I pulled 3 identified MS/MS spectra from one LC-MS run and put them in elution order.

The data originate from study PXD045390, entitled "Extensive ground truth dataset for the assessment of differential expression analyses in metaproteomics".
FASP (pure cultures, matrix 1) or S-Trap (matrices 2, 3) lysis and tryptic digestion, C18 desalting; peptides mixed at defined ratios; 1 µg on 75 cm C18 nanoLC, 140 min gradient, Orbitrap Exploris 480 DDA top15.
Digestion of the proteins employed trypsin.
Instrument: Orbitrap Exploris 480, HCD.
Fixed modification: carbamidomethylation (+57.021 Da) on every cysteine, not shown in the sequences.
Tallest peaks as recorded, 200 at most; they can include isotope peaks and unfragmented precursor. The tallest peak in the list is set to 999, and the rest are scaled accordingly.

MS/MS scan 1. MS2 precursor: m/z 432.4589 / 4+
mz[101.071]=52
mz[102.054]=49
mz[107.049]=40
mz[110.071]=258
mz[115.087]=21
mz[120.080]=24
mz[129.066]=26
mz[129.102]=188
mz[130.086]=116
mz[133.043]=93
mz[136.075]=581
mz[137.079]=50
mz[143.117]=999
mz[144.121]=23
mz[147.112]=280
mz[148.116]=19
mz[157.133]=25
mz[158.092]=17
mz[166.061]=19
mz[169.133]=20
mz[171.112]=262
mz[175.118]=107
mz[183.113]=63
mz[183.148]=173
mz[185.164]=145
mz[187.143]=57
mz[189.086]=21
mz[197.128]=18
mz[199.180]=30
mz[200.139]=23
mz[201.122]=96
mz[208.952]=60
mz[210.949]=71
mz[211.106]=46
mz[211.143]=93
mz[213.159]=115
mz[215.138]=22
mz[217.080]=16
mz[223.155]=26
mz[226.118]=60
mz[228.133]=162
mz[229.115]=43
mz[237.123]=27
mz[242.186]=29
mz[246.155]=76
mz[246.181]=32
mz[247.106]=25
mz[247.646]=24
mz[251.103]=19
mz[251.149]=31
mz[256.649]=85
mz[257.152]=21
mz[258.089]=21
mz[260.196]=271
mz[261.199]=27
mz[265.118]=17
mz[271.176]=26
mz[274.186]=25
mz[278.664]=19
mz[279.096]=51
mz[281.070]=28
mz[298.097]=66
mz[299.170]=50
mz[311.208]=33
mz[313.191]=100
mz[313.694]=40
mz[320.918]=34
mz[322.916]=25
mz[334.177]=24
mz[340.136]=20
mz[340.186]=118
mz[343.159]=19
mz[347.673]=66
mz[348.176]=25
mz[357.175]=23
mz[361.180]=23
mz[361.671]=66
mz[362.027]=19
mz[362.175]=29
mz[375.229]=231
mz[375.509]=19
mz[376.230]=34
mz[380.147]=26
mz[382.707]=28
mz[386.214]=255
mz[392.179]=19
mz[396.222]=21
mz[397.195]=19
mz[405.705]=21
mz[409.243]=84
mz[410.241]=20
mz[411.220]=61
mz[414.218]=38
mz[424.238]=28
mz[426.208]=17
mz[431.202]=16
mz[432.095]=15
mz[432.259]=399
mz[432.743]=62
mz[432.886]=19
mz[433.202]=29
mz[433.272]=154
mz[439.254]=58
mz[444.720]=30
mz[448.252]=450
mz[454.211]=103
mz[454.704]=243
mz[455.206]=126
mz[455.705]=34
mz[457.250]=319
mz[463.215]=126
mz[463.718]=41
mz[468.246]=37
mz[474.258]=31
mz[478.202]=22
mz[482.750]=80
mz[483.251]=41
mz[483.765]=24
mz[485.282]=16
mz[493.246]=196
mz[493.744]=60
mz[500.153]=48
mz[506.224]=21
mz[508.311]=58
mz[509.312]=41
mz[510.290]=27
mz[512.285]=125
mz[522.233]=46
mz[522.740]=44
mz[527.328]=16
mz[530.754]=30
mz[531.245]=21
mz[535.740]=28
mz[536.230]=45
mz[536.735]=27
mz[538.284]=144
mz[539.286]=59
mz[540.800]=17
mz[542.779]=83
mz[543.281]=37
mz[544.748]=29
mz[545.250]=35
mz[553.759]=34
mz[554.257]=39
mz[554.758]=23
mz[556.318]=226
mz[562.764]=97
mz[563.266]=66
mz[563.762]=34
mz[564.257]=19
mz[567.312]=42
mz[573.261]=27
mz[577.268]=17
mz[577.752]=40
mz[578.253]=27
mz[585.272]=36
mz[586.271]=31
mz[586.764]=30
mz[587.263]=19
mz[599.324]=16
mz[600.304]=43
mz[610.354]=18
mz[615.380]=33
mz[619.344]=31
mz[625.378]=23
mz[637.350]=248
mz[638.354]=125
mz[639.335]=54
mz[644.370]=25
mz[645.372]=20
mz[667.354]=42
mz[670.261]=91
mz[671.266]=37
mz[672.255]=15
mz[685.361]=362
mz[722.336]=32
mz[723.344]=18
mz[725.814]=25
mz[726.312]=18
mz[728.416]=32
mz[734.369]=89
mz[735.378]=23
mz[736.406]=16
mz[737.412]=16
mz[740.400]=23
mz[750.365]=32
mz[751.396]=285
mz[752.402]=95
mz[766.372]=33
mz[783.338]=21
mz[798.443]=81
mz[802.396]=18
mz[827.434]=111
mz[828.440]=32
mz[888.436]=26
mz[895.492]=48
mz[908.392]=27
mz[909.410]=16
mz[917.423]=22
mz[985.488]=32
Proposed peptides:
  QYRPGHADYTYDLK: probable
Mods: none | Chemical formula: C78H111N21O24 | Bond coverage: 6 of 13 | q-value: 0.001 | Measured neutral mass: 1725.806 Da
Matched peaks: 147.11 is y1 +K; 260.20 is y2 +L; 538.28 is y4 +YD; 639.34 is y5 +T; 802.40 is y6 +Y; 917.42 is y7 +D; 405.71 is b7++; 463.22 is b8++ +D; 544.75 is b9++ +Y; 129.10 is y1-H2O; 130.09 is y1-NH3; 242.19 is y2-H2O; 554.26 is y9-H2O++; 585.27 is b5-NH3; 722.34 is b6-NH3; 361.18 is b6-H2O++; 361.67 is b6-NH3++; 397.20 is b7-NH3++; 908.39 is b8-NH3; 454.21 is b8-H2O++; 454.70 is b8-NH3++; 535.74 is b9-H2O++; 536.23 is b9-NH3++; 586.76 is b10-NH3++; 101.07 is a1; 380.15 is internal-DYT; 392.18 is internal-YDL; 478.20 is internal-PGHAD; 110.07 is immonium H; 136.08 is immonium Y; 137.08 is immonium Y iso1; 148.12 is y1 iso1; 261.20 is y2 iso1; 362.18 is b6-NH3++ iso1; 455.21 is b8-NH3++ iso1; 455.71 is b8-NH3++ iso2; 463.72 is b8++ iso1; 536.74 is b9-NH3++ iso1; 539.29 is y4 iso1; 545.25 is b9++ iso1; 554.76 is y9-H2O++ iso1; 587.26 is b10-NH3++ iso1; 723.34 is b6-NH3 iso1

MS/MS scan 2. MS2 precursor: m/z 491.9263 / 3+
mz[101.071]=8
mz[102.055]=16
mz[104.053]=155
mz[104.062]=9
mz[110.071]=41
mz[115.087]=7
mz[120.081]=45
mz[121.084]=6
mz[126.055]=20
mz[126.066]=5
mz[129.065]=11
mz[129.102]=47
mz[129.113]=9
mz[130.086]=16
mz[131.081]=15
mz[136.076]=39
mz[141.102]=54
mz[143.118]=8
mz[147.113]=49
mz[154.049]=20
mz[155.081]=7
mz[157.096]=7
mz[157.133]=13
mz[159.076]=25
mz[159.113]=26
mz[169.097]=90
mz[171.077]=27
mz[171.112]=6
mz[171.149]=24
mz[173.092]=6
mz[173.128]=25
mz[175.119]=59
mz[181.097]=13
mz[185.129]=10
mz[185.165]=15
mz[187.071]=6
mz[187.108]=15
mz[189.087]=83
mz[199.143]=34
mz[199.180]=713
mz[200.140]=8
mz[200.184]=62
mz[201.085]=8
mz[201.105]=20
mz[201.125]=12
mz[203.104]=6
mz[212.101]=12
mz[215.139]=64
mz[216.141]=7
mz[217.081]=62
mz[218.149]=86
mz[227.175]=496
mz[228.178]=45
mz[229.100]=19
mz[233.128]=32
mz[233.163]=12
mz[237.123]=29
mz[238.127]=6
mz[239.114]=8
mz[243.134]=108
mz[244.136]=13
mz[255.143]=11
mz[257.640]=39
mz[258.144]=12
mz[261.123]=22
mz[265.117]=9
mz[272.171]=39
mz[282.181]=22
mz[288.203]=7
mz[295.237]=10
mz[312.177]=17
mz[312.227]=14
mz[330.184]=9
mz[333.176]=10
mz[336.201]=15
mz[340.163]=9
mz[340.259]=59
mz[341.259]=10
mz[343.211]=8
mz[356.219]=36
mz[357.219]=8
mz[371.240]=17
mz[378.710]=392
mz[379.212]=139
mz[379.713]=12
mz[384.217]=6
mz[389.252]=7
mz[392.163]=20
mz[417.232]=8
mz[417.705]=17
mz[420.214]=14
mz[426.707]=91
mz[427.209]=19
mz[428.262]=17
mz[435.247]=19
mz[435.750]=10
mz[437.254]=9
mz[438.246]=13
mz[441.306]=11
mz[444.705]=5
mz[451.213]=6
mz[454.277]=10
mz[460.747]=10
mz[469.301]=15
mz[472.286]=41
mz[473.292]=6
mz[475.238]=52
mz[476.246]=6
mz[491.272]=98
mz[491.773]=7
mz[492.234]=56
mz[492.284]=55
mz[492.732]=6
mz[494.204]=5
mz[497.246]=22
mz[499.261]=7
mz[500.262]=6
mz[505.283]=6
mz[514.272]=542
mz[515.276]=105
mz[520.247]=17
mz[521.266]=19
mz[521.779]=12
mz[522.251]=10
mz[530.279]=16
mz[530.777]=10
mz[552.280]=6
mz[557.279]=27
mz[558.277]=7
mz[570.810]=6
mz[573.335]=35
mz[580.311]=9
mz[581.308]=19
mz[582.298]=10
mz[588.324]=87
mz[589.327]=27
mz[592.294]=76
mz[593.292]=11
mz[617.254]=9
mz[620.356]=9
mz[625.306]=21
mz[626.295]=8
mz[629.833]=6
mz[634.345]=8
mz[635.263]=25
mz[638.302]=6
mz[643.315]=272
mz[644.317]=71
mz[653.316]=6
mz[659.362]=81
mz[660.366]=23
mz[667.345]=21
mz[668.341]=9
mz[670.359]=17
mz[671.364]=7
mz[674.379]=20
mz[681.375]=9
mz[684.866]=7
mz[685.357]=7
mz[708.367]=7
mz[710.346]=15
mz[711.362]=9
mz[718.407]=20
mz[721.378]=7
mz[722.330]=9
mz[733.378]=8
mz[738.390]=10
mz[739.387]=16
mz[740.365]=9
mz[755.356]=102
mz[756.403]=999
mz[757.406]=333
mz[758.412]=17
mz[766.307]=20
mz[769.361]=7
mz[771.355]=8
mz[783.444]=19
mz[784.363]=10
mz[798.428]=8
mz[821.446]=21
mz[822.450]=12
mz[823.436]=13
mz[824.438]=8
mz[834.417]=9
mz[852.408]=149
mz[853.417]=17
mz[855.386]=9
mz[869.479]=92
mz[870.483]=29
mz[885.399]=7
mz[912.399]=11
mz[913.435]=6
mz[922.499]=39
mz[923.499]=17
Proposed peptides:
  SEVVHTFTTTVPR: probable
Mods: none | Chemical formula: C65H104N18O21 | Bond coverage: 10 of 12 | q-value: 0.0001 | Measured neutral mass: 1472.757 Da
Matched peaks: 175.12 is y1 +R; 272.17 is y2 +P; 371.24 is y3 +V; 472.29 is y4 +T; 573.34 is y5 +T; 674.38 is y6 +T; 821.45 is y7 +F; 922.50 is y8 +T; 530.28 is y9++ +H; 217.08 is b2 +SE; 552.28 is b5 +VVH; 653.32 is b6 +T; 255.14 is y2-NH3; 454.28 is y4-H2O; 570.81 is y10-H2O++; 684.87 is y12-H2O++; 685.36 is y12-NH3++; 189.09 is a2; 102.06 is immonium E; 110.07 is immonium H; 120.08 is immonium F; 129.11 is immonium R; 121.08 is immonium F iso1; 473.29 is y4 iso1; 530.78 is y9++ iso1; 822.45 is y7 iso1; 923.50 is y8 iso1
Likely co-fragmented peptide: LLLEPNQR [z=2] - 227.18 is b2; 340.26 is b3; 469.30 is b4; 514.27 is y4; 643.32 is y5; 756.40 is y6; 869.48 is y7

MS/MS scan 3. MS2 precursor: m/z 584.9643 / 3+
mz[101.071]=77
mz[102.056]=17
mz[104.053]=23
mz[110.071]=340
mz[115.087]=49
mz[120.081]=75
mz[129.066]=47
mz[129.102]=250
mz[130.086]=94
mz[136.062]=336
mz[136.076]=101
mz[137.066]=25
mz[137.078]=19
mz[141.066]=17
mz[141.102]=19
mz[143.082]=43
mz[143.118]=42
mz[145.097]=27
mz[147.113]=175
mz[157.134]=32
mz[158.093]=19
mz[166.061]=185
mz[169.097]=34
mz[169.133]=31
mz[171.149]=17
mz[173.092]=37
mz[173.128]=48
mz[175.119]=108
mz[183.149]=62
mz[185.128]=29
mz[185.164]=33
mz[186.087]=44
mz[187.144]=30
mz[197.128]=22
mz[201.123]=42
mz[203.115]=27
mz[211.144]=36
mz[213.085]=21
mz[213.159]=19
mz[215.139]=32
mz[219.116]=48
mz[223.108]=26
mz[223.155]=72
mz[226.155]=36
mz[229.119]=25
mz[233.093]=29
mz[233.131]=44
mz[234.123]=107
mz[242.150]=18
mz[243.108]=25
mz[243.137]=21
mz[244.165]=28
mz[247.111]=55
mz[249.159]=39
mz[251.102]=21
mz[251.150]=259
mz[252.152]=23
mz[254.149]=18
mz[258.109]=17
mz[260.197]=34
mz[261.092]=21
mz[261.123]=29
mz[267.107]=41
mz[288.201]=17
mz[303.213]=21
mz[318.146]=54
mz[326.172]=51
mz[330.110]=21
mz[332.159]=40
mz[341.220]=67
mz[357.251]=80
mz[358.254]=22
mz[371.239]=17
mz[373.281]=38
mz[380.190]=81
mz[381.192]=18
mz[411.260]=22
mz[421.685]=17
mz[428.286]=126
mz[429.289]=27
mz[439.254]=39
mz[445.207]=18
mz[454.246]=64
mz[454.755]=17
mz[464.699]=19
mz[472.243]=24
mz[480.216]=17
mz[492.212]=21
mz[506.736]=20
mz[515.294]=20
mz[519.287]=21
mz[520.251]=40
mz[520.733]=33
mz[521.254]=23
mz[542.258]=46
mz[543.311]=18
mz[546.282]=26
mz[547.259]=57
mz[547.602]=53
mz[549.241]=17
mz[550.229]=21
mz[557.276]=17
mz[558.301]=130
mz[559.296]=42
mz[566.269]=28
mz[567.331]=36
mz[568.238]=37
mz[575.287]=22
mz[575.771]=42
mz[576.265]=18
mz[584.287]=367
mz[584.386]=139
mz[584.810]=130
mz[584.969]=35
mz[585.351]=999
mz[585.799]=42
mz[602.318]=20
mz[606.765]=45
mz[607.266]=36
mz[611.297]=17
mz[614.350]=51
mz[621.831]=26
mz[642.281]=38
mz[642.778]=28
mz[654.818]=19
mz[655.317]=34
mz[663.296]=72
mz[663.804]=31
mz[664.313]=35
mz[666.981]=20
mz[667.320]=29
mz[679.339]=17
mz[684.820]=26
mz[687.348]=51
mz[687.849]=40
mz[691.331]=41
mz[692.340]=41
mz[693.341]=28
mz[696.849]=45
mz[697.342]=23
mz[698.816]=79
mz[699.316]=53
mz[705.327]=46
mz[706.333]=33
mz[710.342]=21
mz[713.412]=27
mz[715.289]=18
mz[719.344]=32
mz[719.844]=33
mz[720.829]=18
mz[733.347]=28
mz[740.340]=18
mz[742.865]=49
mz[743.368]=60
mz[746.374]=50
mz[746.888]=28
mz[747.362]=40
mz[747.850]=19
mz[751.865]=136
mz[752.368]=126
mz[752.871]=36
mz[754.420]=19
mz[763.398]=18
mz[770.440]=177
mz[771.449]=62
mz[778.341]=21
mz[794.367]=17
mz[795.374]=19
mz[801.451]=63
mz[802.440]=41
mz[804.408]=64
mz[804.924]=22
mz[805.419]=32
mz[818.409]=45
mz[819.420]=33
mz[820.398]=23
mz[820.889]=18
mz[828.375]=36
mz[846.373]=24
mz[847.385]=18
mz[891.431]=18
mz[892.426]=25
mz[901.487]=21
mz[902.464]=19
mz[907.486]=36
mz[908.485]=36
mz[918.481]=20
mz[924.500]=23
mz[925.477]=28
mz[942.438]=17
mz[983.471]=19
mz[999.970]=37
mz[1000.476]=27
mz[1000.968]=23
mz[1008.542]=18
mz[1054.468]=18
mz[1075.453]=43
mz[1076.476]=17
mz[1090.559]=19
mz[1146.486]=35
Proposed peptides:
  IHEMSFTHGVADAPLK: confident
Mods: none | Chemical formula: C78H121N21O23S | Bond coverage: 14 of 15 | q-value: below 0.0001 | Measured neutral mass: 1751.871 Da
Matched peaks: 147.11 is y1 +K; 260.20 is y2 +L; 357.25 is y3 +P; 428.29 is y4 +A; 543.31 is y5 +D; 614.35 is y6 +A; 713.41 is y7 +V; 770.44 is y8 +G; 907.49 is y9 +H; 454.25 is y9++; 1008.54 is y10 +T; 621.83 is y12++ +SF; 687.35 is y13++ +M; 751.87 is y14++ +E; 820.40 is y15++ +H; 251.15 is b2 +IH; 380.19 is b3 +E; 846.37 is b7; 520.73 is b9++ +HG; 663.30 is b12++ +VAD; 698.82 is b13++ +A; 129.10 is y1-H2O; 130.09 is y1-NH3; 411.26 is y4-NH3; 742.87 is y14-H2O++; 247.11 is b4-H2O++; 828.38 is b7-H2O; 223.16 is a2; 258.11 is internal-ADA; 102.06 is immonium E; 104.05 is immonium M; 110.07 is immonium H; 120.08 is immonium F; 252.15 is b2 iso1; 358.25 is y3 iso1; 381.19 is b3 iso1; 429.29 is y4 iso1; 687.85 is y13++ iso1; 699.32 is b13++ iso1; 743.37 is y14-H2O++ iso1; 752.37 is y14++ iso1; 752.87 is y14++ iso2; 771.45 is y8 iso1; 908.49 is y9 iso1